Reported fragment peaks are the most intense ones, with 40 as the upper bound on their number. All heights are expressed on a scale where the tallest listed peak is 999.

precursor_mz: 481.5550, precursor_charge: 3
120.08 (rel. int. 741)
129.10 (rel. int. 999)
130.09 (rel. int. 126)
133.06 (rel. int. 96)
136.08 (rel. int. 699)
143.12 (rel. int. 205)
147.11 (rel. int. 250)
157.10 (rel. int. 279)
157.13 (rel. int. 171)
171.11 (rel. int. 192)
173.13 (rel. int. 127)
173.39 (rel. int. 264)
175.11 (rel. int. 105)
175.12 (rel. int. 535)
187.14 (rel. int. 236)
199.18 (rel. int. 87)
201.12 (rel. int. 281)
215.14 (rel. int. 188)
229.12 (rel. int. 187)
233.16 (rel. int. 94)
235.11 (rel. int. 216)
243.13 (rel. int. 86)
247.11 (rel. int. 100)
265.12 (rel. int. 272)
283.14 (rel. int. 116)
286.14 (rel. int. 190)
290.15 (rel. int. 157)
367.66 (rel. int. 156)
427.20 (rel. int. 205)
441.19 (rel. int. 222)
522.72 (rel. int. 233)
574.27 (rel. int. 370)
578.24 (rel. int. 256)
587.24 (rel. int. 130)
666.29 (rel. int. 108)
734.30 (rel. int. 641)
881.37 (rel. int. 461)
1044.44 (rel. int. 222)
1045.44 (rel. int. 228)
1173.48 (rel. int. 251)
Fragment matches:
| m/z | ion |
|---|---|
| 175.12 | y1 +R |
| 290.15 | y2 +D |
| 427.20 | y3 +H |
| 574.27 | y4 +F |
| 734.30 | y5 +C(+57.02) |
| 367.66 | y5²⁺ |
| 881.37 | y6 +F |
| 441.19 | y6²⁺ |
| 1044.44 | y7 +Y |
| 522.72 | y7²⁺ |
| 1173.48 | y8 +E |
| 587.24 | y8²⁺ |
| 171.11 | b2 +LG |
| 578.24 | y8-H2O²⁺ |
| 143.12 | a2 |
| 129.10 | GV-CO internal |
| 157.10 | GV internal |
| 201.12 | VE-CO internal |
| 229.12 | VE internal |
| 286.14 | GVE internal |
| 120.08 | Imm-F |
| 136.08 | Imm-Y |
| 1045.44 | y7+i |
Candidate peptides:
  LGVEYFC(+57.02)FHDR (firm, 99%)
Modified residues: carbamidomethylation on C7; Formula: C66H91N17O18S; Calculated monoisotopic mass: 1441.6449 Da; Precursor error: -1.2 ppm; Bond coverage: 9 of 10; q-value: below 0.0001; Observed mass: 1441.643 Da

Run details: Experimental condition: organism: human gut microbiota; material: fecal microbes (stool). Proteolysis: trypsin. Instrument: Orbitrap Fusion; fragmentation: HCD.